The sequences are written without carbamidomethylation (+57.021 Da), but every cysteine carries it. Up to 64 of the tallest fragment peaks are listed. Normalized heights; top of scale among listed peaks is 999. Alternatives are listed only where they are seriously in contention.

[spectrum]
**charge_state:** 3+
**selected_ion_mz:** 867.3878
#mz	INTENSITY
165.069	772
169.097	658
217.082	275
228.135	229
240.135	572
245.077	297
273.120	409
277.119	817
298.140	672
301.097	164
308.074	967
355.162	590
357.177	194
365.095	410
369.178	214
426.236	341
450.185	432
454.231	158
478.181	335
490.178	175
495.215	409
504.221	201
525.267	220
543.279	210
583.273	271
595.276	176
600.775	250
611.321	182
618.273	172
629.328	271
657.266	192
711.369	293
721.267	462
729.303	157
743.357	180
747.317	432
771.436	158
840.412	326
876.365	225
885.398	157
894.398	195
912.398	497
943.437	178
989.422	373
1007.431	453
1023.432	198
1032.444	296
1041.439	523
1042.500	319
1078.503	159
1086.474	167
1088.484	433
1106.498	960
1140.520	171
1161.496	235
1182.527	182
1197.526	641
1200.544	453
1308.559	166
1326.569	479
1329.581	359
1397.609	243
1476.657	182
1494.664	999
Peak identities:
| m/z | ion |
|---|---|
| 169.097 | int(PA) |
| 217.082 | int(TD) |
| 228.135 | int(IN) |
| 245.077 | int(DE) |
| 277.119 | y2-H2O+ |
| 298.140 | int(PAE) |
| 301.097 | b3-CH4SO+ |
| 308.074 | b2+ |
| 355.162 | int(PAEG) |
| 357.177 | int(INE) |
| 365.095 | b3+ |
| 450.185 | a4+ |
| 454.231 | int(PAEGV) |
| 478.181 | b4+ |
| 495.215 | b9-H2O++ |
| 504.221 | b9++ |
| 583.273 | int(PAEGVE) |
| 657.266 | b6-CH4SO+ |
| 721.267 | b6+ |
| 912.398 | y8+ |
| 943.437 | b9-CH4SO+ |
| 989.422 | b9-H2O+ |
| 1007.431 | b9+ |
| 1023.432 | y9-H2O+ |
| 1041.439 | y9+ |
| 1042.500 | b10-CH4SO+ |
| 1078.503 | a10+ |
| 1088.484 | b10-H2O+ |
| 1106.498 | b10+ |
| 1197.526 | y11+ |
| 1308.559 | y12-H2O+ |
| 1326.569 | y12+ |
| 1397.609 | y13+ |
| 1476.657 | y14-H2O+ |
| 1494.664 | y14+ |
Possible peptides:
1. M(+15.99)CGINEKGTVPAEGVEKEGSTDEF [firm]
Modifications: oxidation on M1
Share of listed intensity explained: 65%
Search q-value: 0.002
Protein: Regulator of chromosome condensation (ran-3, Q18211)
Observed mass: 2599.142 Da

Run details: Organism: Caenorhabditis elegans. Recorded for this sample: strain: syp-4::ha(ie29); gfp::cosa-1(meIs8); genotype: HA-tagged SYP-4, GFP-tagged COSA-1; material: meiotic nuclei from germline; time: young adult (48 hours after L1); medium: peptone-enriched nematode growth medium with E. coli OP50; treatment: bait: anti-HA antibody (SYP-4::HA); extract: anti-HA immunoprecipitation, in-gel digestion. Proteins were proteolysed with chymotrypsin.